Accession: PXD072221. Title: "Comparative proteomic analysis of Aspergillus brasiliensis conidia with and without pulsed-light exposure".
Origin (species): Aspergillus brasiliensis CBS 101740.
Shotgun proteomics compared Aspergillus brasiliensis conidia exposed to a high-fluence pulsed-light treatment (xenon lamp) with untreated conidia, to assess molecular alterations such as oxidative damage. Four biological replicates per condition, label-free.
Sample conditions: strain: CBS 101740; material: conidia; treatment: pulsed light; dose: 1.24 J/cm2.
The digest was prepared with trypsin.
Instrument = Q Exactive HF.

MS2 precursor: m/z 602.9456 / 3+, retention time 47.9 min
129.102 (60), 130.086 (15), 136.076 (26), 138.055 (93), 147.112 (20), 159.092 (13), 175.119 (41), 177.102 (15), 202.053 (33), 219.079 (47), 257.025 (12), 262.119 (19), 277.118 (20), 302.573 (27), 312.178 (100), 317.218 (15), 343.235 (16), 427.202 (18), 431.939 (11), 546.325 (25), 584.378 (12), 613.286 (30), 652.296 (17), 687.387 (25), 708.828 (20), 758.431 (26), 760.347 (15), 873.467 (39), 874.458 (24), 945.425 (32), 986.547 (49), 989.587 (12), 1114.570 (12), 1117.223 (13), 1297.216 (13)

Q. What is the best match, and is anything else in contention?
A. GGFELDDKGQFWDHR, very high, 99%

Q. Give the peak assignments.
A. 175.119 y1, 312.178 y2, 427.202 y3, 613.286 y4, 760.347 y5, 945.425 y7, 652.296 y10^2, 708.828 y11^2, 262.119 b3, 159.092 imm. W

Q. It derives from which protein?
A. DUF6987 domain-containing protein (ASPBRDRAFT_130294, A0A1L9UDQ2), residues 354 to 368.

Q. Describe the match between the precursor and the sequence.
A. Using the theoretical m/z of 602.9447, one obtains an error of +1.6 ppm.

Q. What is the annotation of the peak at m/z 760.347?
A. At m/z 760.347: y5, corresponding to the last 5 residues (FWDHR), charge 1+.